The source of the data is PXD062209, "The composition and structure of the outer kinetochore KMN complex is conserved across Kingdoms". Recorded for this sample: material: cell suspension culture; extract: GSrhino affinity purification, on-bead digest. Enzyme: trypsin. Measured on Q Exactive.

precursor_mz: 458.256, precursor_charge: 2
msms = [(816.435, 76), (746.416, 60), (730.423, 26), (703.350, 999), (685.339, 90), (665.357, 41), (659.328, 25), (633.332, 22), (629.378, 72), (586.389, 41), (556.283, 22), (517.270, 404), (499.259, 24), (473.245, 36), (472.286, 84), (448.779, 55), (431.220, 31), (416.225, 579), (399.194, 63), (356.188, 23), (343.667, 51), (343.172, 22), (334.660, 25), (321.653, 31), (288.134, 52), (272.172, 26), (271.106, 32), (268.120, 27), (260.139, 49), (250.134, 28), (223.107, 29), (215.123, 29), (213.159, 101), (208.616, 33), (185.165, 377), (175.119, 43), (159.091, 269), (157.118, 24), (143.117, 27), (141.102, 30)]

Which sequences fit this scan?
VLWTPSGR (firm)

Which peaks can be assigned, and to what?
175.12: y1 | 416.23: y4 | 208.62: y4++ | 517.27: y5 | 703.35: y6 | 816.44: y7 | 213.16: b2 | 399.19: y4-NH3 | 499.26: y5-H2O | 250.13: y5-H2O++ | 685.34: y6-H2O | 343.17: y6-H2O++ | 343.67: y6-NH3++ | 185.17: a2 | 260.14: internal WT-CO | 288.13: internal WT | 159.09: imm W

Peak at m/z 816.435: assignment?
m/z 816.435 is identified as y7, representing the last 7 residues (LWTPSGR), charge 1+.